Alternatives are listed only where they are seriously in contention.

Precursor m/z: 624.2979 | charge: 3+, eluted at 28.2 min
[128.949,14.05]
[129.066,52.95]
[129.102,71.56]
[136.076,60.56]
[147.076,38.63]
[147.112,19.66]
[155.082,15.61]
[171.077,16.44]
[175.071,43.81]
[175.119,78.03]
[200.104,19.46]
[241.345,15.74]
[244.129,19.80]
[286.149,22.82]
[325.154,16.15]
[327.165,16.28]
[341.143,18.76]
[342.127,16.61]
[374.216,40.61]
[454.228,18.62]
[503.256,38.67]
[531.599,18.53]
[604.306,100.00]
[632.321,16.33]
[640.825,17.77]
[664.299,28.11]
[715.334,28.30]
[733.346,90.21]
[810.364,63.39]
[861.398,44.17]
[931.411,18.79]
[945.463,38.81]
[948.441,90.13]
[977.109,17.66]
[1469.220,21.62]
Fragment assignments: 175.119 is y1, 374.216 is y3, 503.256 is y4, 604.306 is y5, 733.346 is y6, 861.398 is y7, 948.441 is y8, 175.071 is b2, 810.364 is b7, 286.149 is y2-17, 715.334 is y6-18, 931.411 is y8-17, 664.299 is b6-18, 147.076 is a2, 200.104 is int AQ, 244.129 is int DK, 136.076 is imm(Y)
Shortlist:
* SSTDKYQISQETEAQR, confident, 99%
Modifications: none; Intensity explained: 66%; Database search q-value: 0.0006; Stretches of unproven order: T3-Q7, A14-Q15

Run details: The proteins had been digested by trypsin. Mass spectrometer: Q Exactive. Fragmentation method: HCD.